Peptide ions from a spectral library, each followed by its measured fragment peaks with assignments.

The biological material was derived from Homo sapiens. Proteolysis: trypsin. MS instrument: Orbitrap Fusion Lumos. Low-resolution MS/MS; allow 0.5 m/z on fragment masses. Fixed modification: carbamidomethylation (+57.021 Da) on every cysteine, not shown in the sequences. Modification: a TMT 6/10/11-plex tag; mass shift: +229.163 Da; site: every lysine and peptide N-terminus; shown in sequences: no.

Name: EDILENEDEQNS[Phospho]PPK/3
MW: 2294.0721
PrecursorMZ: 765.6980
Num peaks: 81
230.57 1
237.67 2
243.54 1
245.43 1
264.48 1
286.14 36 y3++
287.19 1
312.45 2
320.70 11
355.27 3
359.52 2
369.32 2 y4++
373.55 2
376.63 19 y1+
377.76 16
424.26 5
426.89 7
433.14 7
474.02 43 b2+
482.06 8
488.71 7
490.74 14 y6++
497.04 5
497.74 6
537.28 7
546.53 6
555.27 8
571.04 100
587.52 16 b3+
595.13 6
604.16 5
612.84 11
639.71 11 y4-H3PO4+
659.26 8 b9++
668.50 5
677.15 7 y9++
700.94 33
714.23 10 b10-H2O++
716.18 7
722.13 29
733.67 11
737.59 27 y4+
753.52 6 y5-H3PO4+
754.62 13
780.47 19
806.02 26 y12-H3PO4++
815.02 46
829.65 32 b5+
830.83 11 b5+ M+1
834.55 4 y5-NH3+
851.54 10 y5+
855.08 8 y12++
863.87 18
910.38 1
911.60 2
928.46 1
943.63 9 b6+
945.05 7
962.57 2 y6-NH3+
963.59 1 y6-NH3+ M+1
1055.62 1
1072.62 18 b7+
1073.80 12 b7+ M+1
1170.60 1
1187.60 11 b8+
1188.84 8
1299.69 1
1316.67 14 b9+
1318.02 9
1427.95 1
1444.67 6 b10+
1445.86 5 b10+ M+1
1558.53 2
1559.74 3
1609.63 2
1610.70 2
1611.85 1
1627.55 7
1628.79 10
1725.58 1
1726.82 1
Estimated probability: 99%

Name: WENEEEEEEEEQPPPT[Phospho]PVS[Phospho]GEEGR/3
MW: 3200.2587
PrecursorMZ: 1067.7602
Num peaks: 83
357.12 2
361.20 2 y3+
369.18 1
370.22 3
375.23 7
376.36 2
387.05 1
388.16 3 a1+
448.13 1
473.22 7 y4-NH3+
474.28 2 y4-NH3+ M+1
497.21 2
499.19 2
517.11 3
545.43 4
547.35 4 y5+
571.32 2
588.63 3
594.31 26 y11-H3PO4++
616.28 3 y6-H3PO4+
634.16 4
643.08 100 y12-H3PO4++ or y11++
645.25 2
646.29 3
652.94 6
669.34 4
692.24 97 y12++
698.44 4
714.19 5 y6+
715.25 3
717.15 6
717.82 4
755.95 4 y13++
782.13 14 b10++
783.00 2
788.34 3 b4+
812.41 18 y8-H3PO4+
813.53 5 y8-H3PO4+ M+1
837.70 1
846.64 13 b11++
885.12 3
901.50 3 b12-H2O++
910.68 17 b12++
917.37 7 b5+
918.67 4
924.79 4
959.24 17 b13++
992.40 6
997.00 6
1002.74 21
1046.41 6 b6+
1047.40 5 b6+ M+1
1048.20 8
1049.02 6
1049.94 5
1090.74 3
1151.41 1
1175.54 11 b7+
1176.54 4 b7+ M+1
1187.67 5
1188.57 2
1189.47 1
1279.51 1
1284.44 7
1285.38 16 y11+
1286.45 8 y11+ M+1
1287.34 1
1304.53 8 b8+
1305.49 9
1382.55 39 y12+
1383.63 23 y12+ M+1
1384.83 3
1433.56 12 b9+
1434.55 7 b9+ M+1
1435.77 1
1562.46 4 b10+
1563.48 3 b10+ M+1
1691.37 3
1692.48 5
1801.43 2
1802.51 1
1819.27 40
1820.47 48
Estimated probability: 99%